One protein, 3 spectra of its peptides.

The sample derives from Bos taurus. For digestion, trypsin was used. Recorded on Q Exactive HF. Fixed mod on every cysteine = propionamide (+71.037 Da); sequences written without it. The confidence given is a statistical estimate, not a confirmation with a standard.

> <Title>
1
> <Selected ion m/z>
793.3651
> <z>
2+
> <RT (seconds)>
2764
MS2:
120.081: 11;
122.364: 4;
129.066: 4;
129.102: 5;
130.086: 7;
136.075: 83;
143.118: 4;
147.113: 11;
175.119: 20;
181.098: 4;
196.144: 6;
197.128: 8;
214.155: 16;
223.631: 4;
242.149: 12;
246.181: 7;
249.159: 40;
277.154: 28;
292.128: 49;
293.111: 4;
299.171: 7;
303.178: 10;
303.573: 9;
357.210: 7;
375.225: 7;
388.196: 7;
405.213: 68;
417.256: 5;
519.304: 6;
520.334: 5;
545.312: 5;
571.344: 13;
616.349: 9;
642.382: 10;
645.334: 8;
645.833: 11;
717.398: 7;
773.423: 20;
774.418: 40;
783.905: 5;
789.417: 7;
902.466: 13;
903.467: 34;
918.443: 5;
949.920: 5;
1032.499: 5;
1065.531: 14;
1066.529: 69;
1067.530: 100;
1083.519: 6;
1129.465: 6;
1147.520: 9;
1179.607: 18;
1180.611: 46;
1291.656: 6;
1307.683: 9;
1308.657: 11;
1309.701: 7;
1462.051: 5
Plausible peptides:
* AGYFDNEM(ox)APVEVK, probability 0.99
Fragment matches:
mz,ion
120.081,imm. F
129.066,b2
129.102,y1-H2O
130.086,y1-NH3
136.075,imm. Y
147.113,y1
246.181,y2
292.128,b3
357.210,y3-H2O
375.225,y3
571.344,y5
642.382,y6
789.417,y7
1032.499,y9
1147.520,y10

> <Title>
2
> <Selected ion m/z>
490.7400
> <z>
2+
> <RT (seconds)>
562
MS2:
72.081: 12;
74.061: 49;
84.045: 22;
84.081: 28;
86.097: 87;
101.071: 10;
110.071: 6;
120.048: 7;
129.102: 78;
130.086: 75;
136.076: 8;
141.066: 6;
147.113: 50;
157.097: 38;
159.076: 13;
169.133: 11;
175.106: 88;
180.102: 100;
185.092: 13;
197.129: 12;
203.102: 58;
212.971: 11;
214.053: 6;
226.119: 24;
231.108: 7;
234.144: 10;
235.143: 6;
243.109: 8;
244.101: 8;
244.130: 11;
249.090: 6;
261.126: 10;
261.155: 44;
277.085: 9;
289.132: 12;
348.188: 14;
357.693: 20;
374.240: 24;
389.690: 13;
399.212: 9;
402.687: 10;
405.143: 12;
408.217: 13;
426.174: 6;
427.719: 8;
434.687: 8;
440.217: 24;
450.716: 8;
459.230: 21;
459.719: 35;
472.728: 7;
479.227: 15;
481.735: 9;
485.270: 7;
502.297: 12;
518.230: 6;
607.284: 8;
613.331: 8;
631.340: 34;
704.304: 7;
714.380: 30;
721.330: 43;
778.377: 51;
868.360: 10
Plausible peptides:
* TTM(ox)EQLNK, probability 0.99
Fragment matches:
mz,ion
74.061,a1
84.045,imm. E-H2O
84.081,imm. K-NH3
86.097,imm. L/I
101.071,imm. Q
129.102,y1-H2O
130.086,y1-NH3
147.113,y1
175.106,a2
185.092,b2-H2O
203.102,b2
244.130,y2-NH3
249.090,int TM(ox)
261.155,y2
277.085,int M(ox)E
357.693,y6-CH4SO++
374.240,y3
389.690,y6++
405.143,int M(ox)EQ
408.217,y7-CH4SO++
440.217,y7++
481.735,prec-H2O++
485.270,y4-NH3
502.297,y4
518.230,int M(ox)EQL
613.331,y5-H2O
631.340,y5
714.380,y6-CH4SO
778.377,y6

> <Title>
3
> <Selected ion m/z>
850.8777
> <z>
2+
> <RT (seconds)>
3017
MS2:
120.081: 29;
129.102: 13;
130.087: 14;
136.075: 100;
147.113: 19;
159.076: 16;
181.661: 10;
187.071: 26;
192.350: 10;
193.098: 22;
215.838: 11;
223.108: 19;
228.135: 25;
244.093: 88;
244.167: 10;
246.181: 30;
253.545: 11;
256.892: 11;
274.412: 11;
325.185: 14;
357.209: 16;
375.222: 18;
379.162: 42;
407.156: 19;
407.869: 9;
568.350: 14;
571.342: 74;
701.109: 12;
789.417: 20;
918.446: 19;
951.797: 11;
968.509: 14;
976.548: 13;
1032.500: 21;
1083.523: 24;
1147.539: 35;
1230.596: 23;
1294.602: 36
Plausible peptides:
* DAGYFDNEM(ox)APVEVK, probability 0.99
Fragment matches:
mz,ion
120.081,imm. F
129.102,y1-H2O
130.087,y1-NH3
136.075,imm. Y
147.113,y1
159.076,a2
187.071,b2
244.093,b3
246.181,y2
357.209,y3-H2O
375.222,y3
379.162,a4
407.156,b4
571.342,y5
789.417,y7
918.446,y8
968.509,y9-CH4SO
1032.500,y9
1147.539,y10
1230.596,y11-CH4SO
1294.602,y11

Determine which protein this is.
3-ketoacyl-CoA thiolase, mitochondrial (ACAA2, Q3T0R7).

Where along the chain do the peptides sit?
DAGYFDNEMAPVEVK (195-209), AGYFDNEMAPVEVK (196-209), TTMEQLNK (227-234).

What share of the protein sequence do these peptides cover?
They cover 6% of the protein, 23 of its 397 residues.